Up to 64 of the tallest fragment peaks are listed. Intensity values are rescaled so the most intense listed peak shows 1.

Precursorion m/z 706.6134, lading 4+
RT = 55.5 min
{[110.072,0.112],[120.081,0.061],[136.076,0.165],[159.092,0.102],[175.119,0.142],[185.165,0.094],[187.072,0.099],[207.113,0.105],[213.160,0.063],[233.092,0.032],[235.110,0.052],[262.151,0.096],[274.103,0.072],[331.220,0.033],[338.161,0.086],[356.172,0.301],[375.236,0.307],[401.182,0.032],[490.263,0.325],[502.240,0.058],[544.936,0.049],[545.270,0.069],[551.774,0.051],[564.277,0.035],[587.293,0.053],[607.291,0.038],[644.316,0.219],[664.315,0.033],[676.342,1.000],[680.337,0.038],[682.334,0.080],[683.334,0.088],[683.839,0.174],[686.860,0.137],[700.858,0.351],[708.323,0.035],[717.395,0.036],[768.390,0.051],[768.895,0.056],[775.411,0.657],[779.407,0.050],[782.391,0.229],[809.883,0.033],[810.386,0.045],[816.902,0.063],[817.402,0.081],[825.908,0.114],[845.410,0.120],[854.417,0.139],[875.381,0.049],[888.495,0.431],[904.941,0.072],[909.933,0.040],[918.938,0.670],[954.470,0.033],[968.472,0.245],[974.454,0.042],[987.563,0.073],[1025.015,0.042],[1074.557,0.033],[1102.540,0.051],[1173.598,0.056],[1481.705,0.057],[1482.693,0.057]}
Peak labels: 175.12 [y1], 262.15 [y2], 375.24 [y3], 490.26 [y4], 676.34 [y5], 775.41 [y6], 888.50 [y7], 987.56 [y8], 356.17 [b3], 682.33 [b6], 502.24 [b9++], 1102.54 [b10], 551.77 [b10++], 587.29 [b11++], 644.32 [b13++], 700.86 [b14++], 782.39 [b15++], 825.91 [b16++], 854.42 [b17++], 918.94 [b18++], 968.47 [b19++], 1025.02 [b20++], 1074.56 [b21++], 338.16 [b3-H2O], 664.32 [b6-H2O], 607.29 [b12-NH3++], 816.90 [b16-H2O++], 845.41 [b17-H2O++], 909.93 [b18-H2O++], 185.17 [int VL-CO], 187.07 [int GE], 213.16 [int VL], 274.10 [int SGE], 401.18 [int VWD], 110.07 [Imm-H], 120.08 [Imm-F], 136.08 [Imm-Y], 159.09 [Imm-W], 817.40 [b16-H2O++ isotope]
First choice: AFHPTQPSHVAGGLYSGEVLVWDLSR
Posterior probability: 99%
Alternatives: nothing close
Chemical formula: C129H191N35O37
Monoisotopic mass: 2822.4140 Da
Precursor mass error: +3.7 ppm
Bonds covered: 18 of 25
Protein: Cytoplasmic dynein 2 intermediate chain 2 (DYNC2I2, Q96EX3)
Species: Homo sapiens
Residues whose order the peaks leave open: A1-H3, P4-Q6, P7-H9

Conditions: The sample comes from Homo sapiens. Precursor fragmentation: HCD.